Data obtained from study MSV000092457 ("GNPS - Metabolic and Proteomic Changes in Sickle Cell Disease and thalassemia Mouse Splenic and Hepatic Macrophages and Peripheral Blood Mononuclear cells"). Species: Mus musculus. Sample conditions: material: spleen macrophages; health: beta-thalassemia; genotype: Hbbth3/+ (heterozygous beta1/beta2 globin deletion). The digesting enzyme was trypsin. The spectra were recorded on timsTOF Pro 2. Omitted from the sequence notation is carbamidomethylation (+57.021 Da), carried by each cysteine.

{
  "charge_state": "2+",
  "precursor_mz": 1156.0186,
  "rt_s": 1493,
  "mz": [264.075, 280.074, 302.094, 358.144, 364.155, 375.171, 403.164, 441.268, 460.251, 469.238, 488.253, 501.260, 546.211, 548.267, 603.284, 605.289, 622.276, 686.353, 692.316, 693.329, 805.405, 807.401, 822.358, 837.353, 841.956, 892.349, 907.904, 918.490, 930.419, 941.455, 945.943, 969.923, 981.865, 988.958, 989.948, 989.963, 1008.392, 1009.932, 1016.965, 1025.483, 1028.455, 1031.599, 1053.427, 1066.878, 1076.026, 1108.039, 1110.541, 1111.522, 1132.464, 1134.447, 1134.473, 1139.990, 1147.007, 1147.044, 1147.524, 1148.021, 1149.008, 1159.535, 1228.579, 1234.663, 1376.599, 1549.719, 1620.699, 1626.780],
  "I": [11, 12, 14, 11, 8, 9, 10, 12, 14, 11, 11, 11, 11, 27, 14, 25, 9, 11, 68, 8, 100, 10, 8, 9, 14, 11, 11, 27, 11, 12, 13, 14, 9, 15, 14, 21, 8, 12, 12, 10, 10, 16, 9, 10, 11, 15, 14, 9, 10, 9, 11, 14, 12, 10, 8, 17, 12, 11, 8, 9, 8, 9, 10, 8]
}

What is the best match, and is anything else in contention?
1. NM(ox)LIDCENQCVIISGESGAGK (99%)

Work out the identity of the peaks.
- y6, 548.27
- y7, 605.29
- y8, 692.32
- y9, 805.41
- y10, 918.49
- y19^2, 1025.48
- b3, 375.17
- b4, 488.25
- b5, 603.28
- b7, 892.35
- b9, 1134.45
- y19-NH3^2, 1016.97
- b3-NH3, 358.14
- prec-H2O^2, 1147.01

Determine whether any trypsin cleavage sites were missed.
No, none.

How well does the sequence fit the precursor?
The calculated m/z equals 1156.0218; accordingly, the error equals -2.8 ppm.